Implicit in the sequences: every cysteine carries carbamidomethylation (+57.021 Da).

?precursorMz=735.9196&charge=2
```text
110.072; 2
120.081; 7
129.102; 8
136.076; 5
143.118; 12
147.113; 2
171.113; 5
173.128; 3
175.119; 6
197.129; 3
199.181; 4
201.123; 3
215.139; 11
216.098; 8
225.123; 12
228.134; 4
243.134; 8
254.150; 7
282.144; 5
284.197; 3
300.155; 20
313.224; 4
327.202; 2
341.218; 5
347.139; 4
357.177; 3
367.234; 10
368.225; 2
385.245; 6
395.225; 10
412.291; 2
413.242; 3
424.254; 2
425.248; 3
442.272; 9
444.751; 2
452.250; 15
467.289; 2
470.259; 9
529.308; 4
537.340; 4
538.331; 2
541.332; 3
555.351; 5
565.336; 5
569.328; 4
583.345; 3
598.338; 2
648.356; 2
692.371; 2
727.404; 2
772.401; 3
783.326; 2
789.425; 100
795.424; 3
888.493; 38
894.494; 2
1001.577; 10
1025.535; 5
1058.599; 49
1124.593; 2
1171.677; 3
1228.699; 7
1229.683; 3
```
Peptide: ELGIGIVPYSPLGR
Assignment confidence: 98%
Residues the ladder does not order: E1-L2, P11-G13
What each peak is:
  175.119 y1
  442.272 y4
  529.308 y5
  692.371 y6
  789.425 y7
  888.493 y8
  444.751 y8++
  1001.577 y9
  1058.599 y10
  1171.677 y11
  1228.699 y12
  243.134 b2
  300.155 b3
  413.242 b4
  470.259 b5
  583.345 b6
  425.248 y4-NH3
  772.401 y7-NH3
  225.123 b2-H2O
  282.144 b3-H2O
  395.225 b4-H2O
  452.250 b5-H2O
  565.336 b6-H2O
  215.139 a2
  385.245 a4
  555.351 a6
  727.404 precursor-NH3++
  143.118 internal LG-CO
  171.113 internal LG
  197.129 internal VP
  228.134 internal GIG
  284.197 internal LGI
  341.218 internal LGIG
  367.234 internal GIVP
  136.076 Y immonium

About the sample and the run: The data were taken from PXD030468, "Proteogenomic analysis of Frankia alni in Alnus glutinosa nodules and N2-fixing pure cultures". Sample details: organism: Frankia alni; strain: ACN14a. Cleaved with trypsin. For these measurements the instrument was Q Exactive HF.